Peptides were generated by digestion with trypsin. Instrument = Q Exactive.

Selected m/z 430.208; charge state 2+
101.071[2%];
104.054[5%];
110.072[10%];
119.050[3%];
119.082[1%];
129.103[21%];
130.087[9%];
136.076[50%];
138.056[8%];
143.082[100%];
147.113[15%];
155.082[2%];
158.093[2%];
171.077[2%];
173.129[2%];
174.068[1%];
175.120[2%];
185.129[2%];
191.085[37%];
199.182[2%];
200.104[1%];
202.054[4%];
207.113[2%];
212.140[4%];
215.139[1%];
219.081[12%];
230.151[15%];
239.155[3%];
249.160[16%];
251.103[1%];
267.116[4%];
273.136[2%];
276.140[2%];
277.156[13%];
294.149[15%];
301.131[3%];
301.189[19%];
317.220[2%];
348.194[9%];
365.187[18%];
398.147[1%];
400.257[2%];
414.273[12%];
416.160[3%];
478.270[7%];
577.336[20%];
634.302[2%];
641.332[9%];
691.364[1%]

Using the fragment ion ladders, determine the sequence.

Given a precursor m/z of 430.208 and a charge of 2+, the neutral mass equals 858.401 Da.

y series, C-terminal residue first, counted from water plus a proton (19.018):
y1 147.113: +128.095 = K
y2 294.149: +147.036 = M(+15.99)
y3 365.187: +71.038 = A
y4 478.270: +113.083 = L/I
y5 641.332: +163.062 = Y
Interval from the last y ion to the full peptide (MH+): 218.08 = possibly A + M(+15.99), or M + S (order not shown)

Sequence with mass gaps: [218.08]YLAM[+15.9949]K. Any L could be I.

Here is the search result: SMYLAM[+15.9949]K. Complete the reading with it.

218.08: SM, 218.073 by calculation
Calculated mass 858.398 Da; observed 858.401 Da.

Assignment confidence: secure
Fragment annotation:
ion	m/z
y1	147.11
y2	294.15
y3	365.19
y4	478.27
y5	641.33
b2	219.08
y1-H2O	129.10
y1-NH3	130.09
y2-CH4SO	230.15
y2-H2O	276.14
y3-CH4SO	301.19
y4-CH4SO	414.27
y5-CH4SO	577.34
a2	191.09
int YLA	348.19
Imm-M	104.05
Imm-Y	136.08